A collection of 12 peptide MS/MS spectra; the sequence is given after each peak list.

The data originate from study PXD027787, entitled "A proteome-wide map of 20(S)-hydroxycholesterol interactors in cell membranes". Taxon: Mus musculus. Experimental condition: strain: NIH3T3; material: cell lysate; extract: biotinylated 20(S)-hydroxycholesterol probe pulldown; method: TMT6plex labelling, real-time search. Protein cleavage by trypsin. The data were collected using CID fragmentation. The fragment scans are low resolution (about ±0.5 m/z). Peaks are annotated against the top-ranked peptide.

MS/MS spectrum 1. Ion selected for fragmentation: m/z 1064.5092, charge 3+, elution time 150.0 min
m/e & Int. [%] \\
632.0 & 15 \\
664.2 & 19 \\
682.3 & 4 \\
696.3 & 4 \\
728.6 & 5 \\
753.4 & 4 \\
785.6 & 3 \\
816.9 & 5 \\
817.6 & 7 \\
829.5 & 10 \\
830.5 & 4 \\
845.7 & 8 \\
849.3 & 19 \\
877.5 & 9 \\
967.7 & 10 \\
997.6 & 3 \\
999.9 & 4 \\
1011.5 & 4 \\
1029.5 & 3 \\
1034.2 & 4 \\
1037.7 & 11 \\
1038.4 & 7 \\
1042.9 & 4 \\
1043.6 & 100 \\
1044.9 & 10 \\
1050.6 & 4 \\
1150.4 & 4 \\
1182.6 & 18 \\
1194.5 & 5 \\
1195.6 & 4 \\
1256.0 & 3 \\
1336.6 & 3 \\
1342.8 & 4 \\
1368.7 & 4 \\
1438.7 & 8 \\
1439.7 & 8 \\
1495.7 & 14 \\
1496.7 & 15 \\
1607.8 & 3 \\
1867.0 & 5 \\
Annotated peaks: 682.3 (y5) | 829.5 (y6 +F) | 1194.5 (y9 +SYD) | 1438.7 (y11 +PF) | 1495.7 (y12 +G) | 728.6 (b11(2+)) | 849.3 (b13(2+) +LQ) | 877.5 (b14(2+) +G) | 999.9 (b16(2+) +PF) | 1042.9 (b17(2+) +S) | 1256.0 (b20(2+) +YDF) | 1034.2 (b17-18(2+)) | 664.2 (b10(2+) or y5-18) | 830.5 (y6 13C) | 1195.6 (y9 13C) | 1439.7 (y11 13C) | 1496.7 (y12 13C)
Sequence: [+229.1629]-ARPPGQEM[+15.9949]VDELQGPFSYDFSYWAR [0.90]

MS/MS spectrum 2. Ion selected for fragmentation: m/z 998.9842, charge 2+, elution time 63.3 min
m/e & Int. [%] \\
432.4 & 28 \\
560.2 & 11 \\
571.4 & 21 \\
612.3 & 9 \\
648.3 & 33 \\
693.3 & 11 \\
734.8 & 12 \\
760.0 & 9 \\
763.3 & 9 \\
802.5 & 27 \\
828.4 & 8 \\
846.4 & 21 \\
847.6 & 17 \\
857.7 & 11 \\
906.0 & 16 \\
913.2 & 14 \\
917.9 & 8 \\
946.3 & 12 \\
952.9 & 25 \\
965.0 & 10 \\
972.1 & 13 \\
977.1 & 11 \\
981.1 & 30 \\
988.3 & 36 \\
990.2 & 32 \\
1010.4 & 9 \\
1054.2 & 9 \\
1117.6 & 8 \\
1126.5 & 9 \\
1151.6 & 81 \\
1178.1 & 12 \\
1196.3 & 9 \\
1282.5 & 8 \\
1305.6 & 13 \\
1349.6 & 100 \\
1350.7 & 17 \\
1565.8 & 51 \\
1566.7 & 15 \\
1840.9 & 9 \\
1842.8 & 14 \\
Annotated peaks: 1151.6 (y12) | 1349.6 (y14 +PT) | 1565.8 (y16 +SE) | 432.4 (b2 +[+229.1629]-SD) | 648.3 (b4 +SE) | 846.4 (b6 +PT) | 828.4 (b6-18) | 990.2 (precursor-18(2+)) | 1350.7 (y14 13C) | 1566.7 (y16 13C)
Sequence: [+229.1629]-SDSEPTPGC[+57.0215]SGPGPAPVR [0.90]

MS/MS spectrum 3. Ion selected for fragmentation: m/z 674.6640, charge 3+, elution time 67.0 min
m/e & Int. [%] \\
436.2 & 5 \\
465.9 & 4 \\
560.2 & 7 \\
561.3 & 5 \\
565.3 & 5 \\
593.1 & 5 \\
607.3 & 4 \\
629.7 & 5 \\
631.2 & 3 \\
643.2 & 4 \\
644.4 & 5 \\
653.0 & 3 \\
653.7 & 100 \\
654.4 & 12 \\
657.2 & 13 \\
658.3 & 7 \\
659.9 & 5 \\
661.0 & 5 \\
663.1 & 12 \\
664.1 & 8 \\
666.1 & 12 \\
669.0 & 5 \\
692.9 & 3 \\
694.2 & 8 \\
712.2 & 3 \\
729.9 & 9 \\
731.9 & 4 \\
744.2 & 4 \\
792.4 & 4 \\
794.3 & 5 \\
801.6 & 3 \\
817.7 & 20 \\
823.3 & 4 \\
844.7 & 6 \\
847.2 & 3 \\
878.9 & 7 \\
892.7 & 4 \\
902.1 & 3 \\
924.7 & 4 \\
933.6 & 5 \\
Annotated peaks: 436.2 (y3 +TC[+57.0215]R) | 565.3 (y4 +E) | 729.9 (b13(2+))
Sequence: [+229.1629]-AAVATTQGEQEAAETC[+57.0215]R [0.90]

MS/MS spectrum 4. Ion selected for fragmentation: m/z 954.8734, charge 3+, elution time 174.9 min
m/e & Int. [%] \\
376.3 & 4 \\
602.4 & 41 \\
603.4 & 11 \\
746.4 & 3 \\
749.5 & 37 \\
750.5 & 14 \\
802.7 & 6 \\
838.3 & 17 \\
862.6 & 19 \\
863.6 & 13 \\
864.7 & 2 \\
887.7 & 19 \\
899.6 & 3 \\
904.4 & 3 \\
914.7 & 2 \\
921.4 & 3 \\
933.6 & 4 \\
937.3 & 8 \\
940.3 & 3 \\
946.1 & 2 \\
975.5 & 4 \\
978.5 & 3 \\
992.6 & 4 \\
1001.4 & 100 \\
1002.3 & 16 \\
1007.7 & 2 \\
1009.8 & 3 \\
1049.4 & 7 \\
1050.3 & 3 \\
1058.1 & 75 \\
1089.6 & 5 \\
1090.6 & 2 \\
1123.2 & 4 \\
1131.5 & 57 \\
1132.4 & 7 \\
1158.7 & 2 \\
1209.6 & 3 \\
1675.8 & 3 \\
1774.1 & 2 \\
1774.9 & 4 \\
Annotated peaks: 376.3 (y1 +K[+229.1629]) | 602.4 (y3 +PE) | 749.5 (y4 +F) | 862.6 (y5 +I) | 975.5 (y6 +I) | 1089.6 (y7 +N) | 1774.9 (y14) | 746.4 (b11(2+)) | 802.7 (b12(2+) +L) | 838.3 (b13(2+) +A) | 1774.1 (b14 +V) | 887.7 (b14(2+)) | 1001.4 (b16(2+) +NI) | 1058.1 (b17(2+) +I) | 1131.5 (b18(2+) +F) | 1158.7 (b8-17) | 603.4 (y3 13C) | 750.5 (y4 13C) | 863.6 (y5 13C)
Sequence: [+229.1629]-NLLLQYNSGEELAVNIIFPEK[+229.1629] [0.90]

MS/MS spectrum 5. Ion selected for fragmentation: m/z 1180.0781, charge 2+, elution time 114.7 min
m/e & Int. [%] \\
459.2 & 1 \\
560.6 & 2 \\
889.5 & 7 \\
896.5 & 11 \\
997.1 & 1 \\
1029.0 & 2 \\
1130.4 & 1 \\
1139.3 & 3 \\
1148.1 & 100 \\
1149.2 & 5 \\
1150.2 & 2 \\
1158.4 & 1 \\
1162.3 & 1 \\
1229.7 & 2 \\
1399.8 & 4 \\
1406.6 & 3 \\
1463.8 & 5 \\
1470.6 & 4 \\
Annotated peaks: 889.5 (y6) | 1229.7 (y9 +PQD) | 1463.8 (y11 +SM[+15.9949]) | 459.2 (b3 +[+42.0106]-MER) | 896.5 (b7) | 1130.4 (b9 +SM[+15.9949]) | 1470.6 (b12 +PQD)
Sequence: [+42.0106]-MERPQPDSM[+15.9949]PQDLSEALK[+229.1629] [0.90]

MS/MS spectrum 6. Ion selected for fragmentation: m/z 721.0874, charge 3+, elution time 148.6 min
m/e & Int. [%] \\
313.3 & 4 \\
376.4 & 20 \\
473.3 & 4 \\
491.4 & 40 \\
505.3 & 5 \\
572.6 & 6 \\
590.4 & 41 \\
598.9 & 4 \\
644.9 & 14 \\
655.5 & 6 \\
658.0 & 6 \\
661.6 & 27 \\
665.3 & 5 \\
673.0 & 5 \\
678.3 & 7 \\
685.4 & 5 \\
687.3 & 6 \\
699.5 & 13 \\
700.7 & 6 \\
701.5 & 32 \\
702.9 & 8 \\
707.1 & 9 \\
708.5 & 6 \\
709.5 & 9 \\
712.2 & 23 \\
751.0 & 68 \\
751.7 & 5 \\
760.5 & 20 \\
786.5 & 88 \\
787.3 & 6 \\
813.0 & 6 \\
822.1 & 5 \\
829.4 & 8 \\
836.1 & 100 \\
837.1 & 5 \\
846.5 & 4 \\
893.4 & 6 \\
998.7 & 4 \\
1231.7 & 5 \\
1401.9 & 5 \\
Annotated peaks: 376.4 (y1 +K[+229.1629]) | 491.4 (y2 +D) | 590.4 (y3 +V) | 661.6 (y4 +A) | 760.5 (y5 +V) | 673.0 (y11(2+)) | 1231.7 (b10) | 644.9 (b11(2+) +G) | 1401.9 (b12 +I) | 701.5 (b12(2+)) | 751.0 (b13(2+) +V) | 786.5 (b14(2+) +A) | 836.1 (b15(2+) +V) | 822.1 (y14-18(2+))
Sequence: [+229.1629]-ISATQSDSLVGIVAVDK[+229.1629] [0.90]

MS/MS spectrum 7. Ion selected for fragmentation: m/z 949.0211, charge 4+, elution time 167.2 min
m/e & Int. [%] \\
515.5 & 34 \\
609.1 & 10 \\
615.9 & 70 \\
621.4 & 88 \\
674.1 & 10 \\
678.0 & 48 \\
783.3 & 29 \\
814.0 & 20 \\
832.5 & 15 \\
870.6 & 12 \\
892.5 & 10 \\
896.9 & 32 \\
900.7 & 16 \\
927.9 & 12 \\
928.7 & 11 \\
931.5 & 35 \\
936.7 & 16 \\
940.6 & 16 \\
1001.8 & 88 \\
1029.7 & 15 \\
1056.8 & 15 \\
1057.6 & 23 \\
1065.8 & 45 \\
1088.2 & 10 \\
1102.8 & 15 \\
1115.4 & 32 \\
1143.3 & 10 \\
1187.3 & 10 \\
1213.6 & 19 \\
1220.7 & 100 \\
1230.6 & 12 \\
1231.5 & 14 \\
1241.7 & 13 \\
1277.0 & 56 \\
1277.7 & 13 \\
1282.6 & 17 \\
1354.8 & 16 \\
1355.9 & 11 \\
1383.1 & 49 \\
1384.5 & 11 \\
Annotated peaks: 1230.6 (y11) | 615.9 (y11(2+)) | 1001.8 (y18(2+)) | 1065.8 (y19(2+) +Q) | 1115.4 (y20(2+) +V) | 814.0 (y22(3+) +PL) | 1277.0 (y23(2+) +L) | 1383.1 (y25(2+) +PD) | 900.7 (b4) | 1029.7 (b5 +E) | 515.5 (b5(2+)) | 1241.7 (b7 +PD) | 621.4 (b7(2+)) | 1354.8 (b8 +L) | 678.0 (b8(2+)) | 783.3 (b10(2+) +PL) | 832.5 (b11(2+) +V) | 896.9 (b12(2+) +Q) | 1282.6 (b19(2+)) | 1213.6 (y11-17) | 1056.8 (y19-18(2+)) | 1355.9 (b8 13C)
Sequence: [+229.1629]-K[+229.1629]LEAEPDLPLVQPVFITVDPERDDVAAMAR [0.90]

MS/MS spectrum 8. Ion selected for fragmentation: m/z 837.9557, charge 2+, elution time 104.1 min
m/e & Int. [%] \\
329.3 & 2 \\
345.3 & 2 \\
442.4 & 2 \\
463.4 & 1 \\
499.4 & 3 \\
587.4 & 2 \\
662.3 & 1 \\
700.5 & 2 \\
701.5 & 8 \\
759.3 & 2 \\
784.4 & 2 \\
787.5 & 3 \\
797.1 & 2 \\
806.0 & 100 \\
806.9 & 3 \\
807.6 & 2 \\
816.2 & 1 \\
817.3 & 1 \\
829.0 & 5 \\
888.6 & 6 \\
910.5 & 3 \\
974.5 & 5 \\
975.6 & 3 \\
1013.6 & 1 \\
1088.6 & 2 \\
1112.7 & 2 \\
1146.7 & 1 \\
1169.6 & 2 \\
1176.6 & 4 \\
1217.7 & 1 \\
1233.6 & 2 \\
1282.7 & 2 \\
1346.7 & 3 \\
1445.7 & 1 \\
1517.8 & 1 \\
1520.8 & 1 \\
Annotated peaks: 499.4 (y5) | 974.5 (y9) | 1233.6 (y12 +SGD) | 1346.7 (y13 +L) | 329.3 (b1 +[+229.1629]-V) | 442.4 (b2 +L) | 701.5 (b5 +SGD) | 1176.6 (b9) | 829.0 (precursor-18(2+)) | 975.6 (y9 13C)
Sequence: [+229.1629]-VLSGDM[+15.9949]SQLPAGVR [0.90]

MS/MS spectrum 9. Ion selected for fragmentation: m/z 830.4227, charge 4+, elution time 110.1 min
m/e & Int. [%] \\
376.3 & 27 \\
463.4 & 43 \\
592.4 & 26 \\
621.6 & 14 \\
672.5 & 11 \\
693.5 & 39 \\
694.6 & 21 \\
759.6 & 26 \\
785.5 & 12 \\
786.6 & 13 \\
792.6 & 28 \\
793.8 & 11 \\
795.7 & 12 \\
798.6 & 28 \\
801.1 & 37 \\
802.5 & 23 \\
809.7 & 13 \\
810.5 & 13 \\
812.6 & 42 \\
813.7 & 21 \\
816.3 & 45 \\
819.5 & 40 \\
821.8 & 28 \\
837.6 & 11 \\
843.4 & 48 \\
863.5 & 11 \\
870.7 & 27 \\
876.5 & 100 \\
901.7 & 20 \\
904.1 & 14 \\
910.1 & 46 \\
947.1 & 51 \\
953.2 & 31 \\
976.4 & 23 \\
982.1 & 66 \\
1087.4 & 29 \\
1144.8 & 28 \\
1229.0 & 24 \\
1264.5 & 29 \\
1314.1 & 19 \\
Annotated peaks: 376.3 (y1 +K[+229.1629]) | 463.4 (y2 +S) | 592.4 (y3 +E) | 693.5 (y4 +T) | 792.6 (y5 +V) | 863.5 (y6 +A) | 801.1 (y11(2+)) | 901.7 (y13(2+) +SN) | 759.6 (b11(2+)) | 1087.4 (b15(2+)) | 1144.8 (b16(2+) +D) | 1264.5 (b19(2+) +PAA) | 1314.1 (b20(2+) +V) | 1229.0 (b18(2+) or y18(2+)) | 694.6 (y4 13C) | 793.8 (y5 13C)
Sequence: [+229.1629]-GEVAEM[+15.9949]FSYEESNPK[+229.1629]DPAAVTESK[+229.1629] [0.90]

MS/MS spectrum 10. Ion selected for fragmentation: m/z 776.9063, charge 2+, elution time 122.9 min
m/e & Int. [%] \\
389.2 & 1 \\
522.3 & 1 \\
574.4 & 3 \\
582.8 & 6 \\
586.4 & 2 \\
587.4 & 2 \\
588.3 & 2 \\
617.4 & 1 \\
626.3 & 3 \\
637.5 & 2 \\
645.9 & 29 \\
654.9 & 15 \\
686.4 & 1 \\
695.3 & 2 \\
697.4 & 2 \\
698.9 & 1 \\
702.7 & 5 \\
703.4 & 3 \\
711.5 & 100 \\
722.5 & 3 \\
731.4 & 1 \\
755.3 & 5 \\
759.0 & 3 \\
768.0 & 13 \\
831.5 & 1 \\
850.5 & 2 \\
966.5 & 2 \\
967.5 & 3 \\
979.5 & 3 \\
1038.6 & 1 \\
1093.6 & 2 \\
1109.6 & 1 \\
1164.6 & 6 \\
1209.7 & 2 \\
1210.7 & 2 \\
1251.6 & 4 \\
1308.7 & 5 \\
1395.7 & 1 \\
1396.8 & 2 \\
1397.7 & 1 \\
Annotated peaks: 389.2 (y4) | 574.4 (y6 +NA) | 703.4 (y7 +E) | 522.3 (b2 +[+229.1629]-EY) | 722.5 (b4 +SL) | 850.5 (b5 +Q) | 979.5 (b6 +E) | 1093.6 (b7 +N) | 1164.6 (b8 +A) | 1251.6 (b9 +S) | 1308.7 (b10 +G) | 768.0 (precursor-18(2+))
Sequence: [+229.1629]-EYSLQENASGLI [0.90]

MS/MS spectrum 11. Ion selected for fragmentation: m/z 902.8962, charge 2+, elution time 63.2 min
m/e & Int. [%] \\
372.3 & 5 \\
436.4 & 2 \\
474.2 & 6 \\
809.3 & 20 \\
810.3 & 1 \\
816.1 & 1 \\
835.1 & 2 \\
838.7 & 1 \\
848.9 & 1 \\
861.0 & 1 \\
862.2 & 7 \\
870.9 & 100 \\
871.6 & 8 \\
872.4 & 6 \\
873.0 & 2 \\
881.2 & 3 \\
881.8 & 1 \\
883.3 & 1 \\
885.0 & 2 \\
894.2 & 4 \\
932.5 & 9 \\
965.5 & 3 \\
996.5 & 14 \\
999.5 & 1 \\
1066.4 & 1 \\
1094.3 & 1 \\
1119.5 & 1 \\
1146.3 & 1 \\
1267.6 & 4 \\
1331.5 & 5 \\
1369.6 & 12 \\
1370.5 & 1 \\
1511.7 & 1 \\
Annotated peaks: 996.5 (y9) | 1331.5 (y12 +GYD) | 474.2 (b2 +[+229.1629]-ED) | 809.3 (b5 +GYD) | 965.5 (b7 +GV) | 1369.6 (b11) | 894.2 (precursor-18(2+)) | 810.3 (b5 13C) | 1370.5 (b11 13C)
Sequence: [+229.1629]-EDGYDGVTSTDNM[+15.9949]R [0.90]

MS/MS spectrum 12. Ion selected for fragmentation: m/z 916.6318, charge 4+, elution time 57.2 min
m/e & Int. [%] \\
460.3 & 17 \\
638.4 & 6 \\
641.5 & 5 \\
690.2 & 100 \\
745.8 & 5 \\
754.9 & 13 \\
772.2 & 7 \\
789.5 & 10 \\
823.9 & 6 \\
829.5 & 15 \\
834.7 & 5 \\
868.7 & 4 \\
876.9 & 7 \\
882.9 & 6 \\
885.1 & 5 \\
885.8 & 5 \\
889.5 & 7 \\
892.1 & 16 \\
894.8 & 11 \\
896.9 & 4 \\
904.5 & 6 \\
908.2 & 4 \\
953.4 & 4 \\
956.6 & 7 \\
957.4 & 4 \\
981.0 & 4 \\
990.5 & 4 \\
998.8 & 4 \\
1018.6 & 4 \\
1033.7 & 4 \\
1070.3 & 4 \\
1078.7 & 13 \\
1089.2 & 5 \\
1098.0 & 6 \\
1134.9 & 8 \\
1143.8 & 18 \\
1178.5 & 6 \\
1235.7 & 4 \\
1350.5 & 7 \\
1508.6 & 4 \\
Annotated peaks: 641.5 (y9(2+)) | 892.1 (y13(2+)) | 956.6 (y14(2+) +E) | 1078.7 (y16(2+) +DE) | 829.5 (y20(3+)) | 690.2 (b4) | 789.5 (b5 +V) | 904.5 (b6 +D) | 1018.6 (b7 +N) | 1178.5 (b8 +C[+57.0215]) | 1235.7 (b9 +G) | 1350.5 (b10 +D) | 1508.6 (b12 +GT) | 998.8 (b16(2+)) | 1143.8 (b18(2+) +C[+57.0215]E) | 1134.9 (b18-18(2+) or b18-17(2+))
Sequence: [+229.1629]-QC[+57.0215]DGVDNC[+57.0215]GDGTDEEDC[+57.0215]EPPTAQNPHC[+57.0215]K[+229.1629] [0.90]